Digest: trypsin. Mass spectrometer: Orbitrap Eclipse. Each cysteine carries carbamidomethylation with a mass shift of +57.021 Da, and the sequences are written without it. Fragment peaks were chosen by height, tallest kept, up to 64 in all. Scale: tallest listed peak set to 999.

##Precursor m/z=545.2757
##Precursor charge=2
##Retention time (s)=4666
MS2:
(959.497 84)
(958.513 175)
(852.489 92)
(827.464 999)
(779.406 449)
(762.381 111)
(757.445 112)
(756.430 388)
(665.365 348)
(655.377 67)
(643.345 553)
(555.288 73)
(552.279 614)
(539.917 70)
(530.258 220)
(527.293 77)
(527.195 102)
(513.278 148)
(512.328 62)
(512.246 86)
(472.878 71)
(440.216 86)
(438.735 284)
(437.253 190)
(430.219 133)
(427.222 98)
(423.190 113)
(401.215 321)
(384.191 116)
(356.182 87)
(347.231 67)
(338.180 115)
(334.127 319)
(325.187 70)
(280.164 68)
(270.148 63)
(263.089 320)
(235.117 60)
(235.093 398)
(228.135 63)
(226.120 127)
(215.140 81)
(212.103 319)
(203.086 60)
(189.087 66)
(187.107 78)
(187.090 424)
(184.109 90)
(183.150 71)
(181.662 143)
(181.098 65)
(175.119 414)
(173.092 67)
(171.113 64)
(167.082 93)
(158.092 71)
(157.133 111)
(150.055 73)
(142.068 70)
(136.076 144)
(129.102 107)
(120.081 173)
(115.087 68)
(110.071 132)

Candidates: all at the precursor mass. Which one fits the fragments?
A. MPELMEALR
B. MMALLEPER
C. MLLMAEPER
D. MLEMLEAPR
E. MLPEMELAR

B fits best.

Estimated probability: 99%
Peak annotations: y7 827.46, y5 643.35, y1 175.12, a2 235.09, y6 756.43, y3 401.22, b2 263.09, b3 334.13, y4 530.26, y8 958.51, y3-NH3 384.19, y4-H2O 512.25, y1-NH3 158.09